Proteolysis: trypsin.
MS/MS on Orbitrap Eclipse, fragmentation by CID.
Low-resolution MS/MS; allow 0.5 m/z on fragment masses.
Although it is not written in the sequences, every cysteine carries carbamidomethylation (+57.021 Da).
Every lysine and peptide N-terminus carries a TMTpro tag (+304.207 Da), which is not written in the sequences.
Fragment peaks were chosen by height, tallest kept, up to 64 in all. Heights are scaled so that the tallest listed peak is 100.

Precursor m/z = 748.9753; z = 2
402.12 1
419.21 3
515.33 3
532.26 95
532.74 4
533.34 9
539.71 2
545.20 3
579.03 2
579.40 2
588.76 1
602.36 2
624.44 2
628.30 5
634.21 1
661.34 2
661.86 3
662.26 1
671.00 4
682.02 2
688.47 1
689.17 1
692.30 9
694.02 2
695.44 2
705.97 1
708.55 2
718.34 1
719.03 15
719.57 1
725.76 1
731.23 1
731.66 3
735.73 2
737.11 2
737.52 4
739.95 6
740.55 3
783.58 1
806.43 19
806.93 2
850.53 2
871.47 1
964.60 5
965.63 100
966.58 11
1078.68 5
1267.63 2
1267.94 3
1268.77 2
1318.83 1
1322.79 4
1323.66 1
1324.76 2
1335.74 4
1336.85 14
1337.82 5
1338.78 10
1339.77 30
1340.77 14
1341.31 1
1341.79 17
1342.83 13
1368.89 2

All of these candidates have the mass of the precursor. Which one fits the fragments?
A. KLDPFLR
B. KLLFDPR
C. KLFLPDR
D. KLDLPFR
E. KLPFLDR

D, peptide KLDLPFR. The matched b and y ions number 6 for A, 4 for B, 4 for C, 10 for D and 4 for E.

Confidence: high, 99%
Labelled peaks:
419.21: y3+ +PFR
532.26: y4+ +L
737.52: b1+ +K
965.63: b3+ +LD
1078.68: b4+ +L
1322.79: b6+ +PF
515.33: y4-NH3+
739.95: p-H2O++
966.58: b3+ isotope
1323.66: b6+ isotope